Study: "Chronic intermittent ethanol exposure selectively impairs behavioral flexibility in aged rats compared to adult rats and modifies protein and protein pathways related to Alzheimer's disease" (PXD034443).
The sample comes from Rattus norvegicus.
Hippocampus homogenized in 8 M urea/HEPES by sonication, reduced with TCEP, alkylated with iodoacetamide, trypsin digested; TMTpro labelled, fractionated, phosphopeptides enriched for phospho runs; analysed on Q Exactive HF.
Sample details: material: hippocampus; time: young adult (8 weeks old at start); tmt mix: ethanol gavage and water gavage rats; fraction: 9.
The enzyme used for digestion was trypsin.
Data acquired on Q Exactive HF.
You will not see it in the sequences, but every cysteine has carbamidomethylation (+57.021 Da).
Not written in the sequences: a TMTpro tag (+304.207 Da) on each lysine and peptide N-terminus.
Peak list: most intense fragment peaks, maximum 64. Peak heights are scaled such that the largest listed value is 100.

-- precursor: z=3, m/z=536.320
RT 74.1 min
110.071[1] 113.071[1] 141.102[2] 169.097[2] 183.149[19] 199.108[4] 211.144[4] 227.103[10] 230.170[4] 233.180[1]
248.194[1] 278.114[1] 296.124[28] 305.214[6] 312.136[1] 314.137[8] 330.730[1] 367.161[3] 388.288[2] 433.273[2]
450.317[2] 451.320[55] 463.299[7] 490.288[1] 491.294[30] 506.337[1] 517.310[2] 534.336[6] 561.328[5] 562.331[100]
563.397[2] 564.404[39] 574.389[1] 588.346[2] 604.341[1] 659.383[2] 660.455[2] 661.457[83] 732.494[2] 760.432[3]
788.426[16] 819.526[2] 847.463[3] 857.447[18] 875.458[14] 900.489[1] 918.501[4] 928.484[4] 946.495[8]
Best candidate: WAPESAPLK
Confidence: 99%
PTMs: only the fixed ones | Chemical formula: C63[13C]14H121N13[15N]4O19 | Theoretical neutral mass: 1605.9376 Da | Bond coverage: 8 of 8 | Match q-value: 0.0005 | Measured neutral mass: 1605.938 Da | Peptide ends: one end was not made by the enzyme | Order not fixed by the main ion series: none
Fragment ions:
110.071[1][?] 113.071[1][?] 141.102[2][internal AP-CO] 169.097[2][internal AP] 183.149[19][internal PL-CO] 199.108[4][internal PE-CO] 211.144[4][internal PL] 227.103[10][internal PE] 230.170[4][?] 233.180[1][?]
248.194[1][?] 278.114[1][?] 296.124[28][internal PES-H2O] 305.214[6][cleaved tag] 312.136[1][?] 314.137[8][internal PES] 330.730[1][?] 367.161[3][?] 388.288[2][?] 433.273[2][?]
450.317[2][?] 451.320[55][y(1)] 463.299[7][a(1)] 490.288[1][?] 491.294[30][b(1)] 506.337[1][?] 517.310[2][?] 534.336[6][a(2)] 561.328[5][?] 562.331[100][b(2)]
563.397[2][?] 564.404[39][y(2)] 574.389[1][?] 588.346[2][?] 604.341[1][?] 659.383[2][b(3)] 660.455[2][?] 661.457[83][y(3)] 732.494[2][y(4)] 760.432[3][a(4)]
788.426[16][b(4)] 819.526[2][y(5)] 847.463[3][a(5)] 857.447[18][b(5)-H2O] 875.458[14][b(5)] 900.489[1][?] 918.501[4][a(6)] 928.484[4][b(6)-H2O] 946.495[8][b(6)]